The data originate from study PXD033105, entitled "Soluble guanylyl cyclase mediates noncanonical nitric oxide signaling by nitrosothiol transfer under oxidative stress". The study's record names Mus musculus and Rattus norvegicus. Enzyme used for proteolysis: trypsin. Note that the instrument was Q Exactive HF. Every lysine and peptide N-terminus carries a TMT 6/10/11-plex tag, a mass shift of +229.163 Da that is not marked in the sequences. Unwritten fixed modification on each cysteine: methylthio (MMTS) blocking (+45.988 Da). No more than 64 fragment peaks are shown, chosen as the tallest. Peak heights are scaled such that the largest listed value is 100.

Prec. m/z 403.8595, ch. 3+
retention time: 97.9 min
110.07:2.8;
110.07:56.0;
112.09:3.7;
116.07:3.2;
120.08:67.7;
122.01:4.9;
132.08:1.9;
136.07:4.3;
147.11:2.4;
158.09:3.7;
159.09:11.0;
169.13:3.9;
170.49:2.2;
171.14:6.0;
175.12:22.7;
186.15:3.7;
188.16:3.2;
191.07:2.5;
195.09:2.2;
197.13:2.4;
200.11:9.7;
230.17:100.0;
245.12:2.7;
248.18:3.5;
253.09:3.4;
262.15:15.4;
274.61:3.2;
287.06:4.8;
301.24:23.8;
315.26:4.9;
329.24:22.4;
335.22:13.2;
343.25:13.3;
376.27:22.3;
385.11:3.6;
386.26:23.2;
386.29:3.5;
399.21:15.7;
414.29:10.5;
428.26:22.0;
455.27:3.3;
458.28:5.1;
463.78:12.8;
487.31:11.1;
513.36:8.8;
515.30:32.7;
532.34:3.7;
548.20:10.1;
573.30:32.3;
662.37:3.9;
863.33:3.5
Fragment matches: 175.12 y1 | 262.15 y2 | 399.21 y3 | 200.11 y3++ | 548.20 y4 | 274.61 y4++ | 329.24 b1 | 386.26 b2 | 515.30 b3 | 662.37 b4 | 158.09 y1-NH3 | 245.12 y2-NH3 | 863.33 y7-H2O | 301.24 a1 | 487.31 a3 | 287.06 int(CH) | 110.07 immonium H | 112.09 immonium R-NH3 | 120.08 immonium F | 230.17 tag ion
Match: VGEFCHSR
How sure: 99%
Modified residues: only the fixed ones
Elemental formula: C48[13C]4H81N14[15N]O14S2
Precursor error: -5.5 ppm
Share of listed intensity explained: 66%
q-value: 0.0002
Neutral mass: 1208.557 Da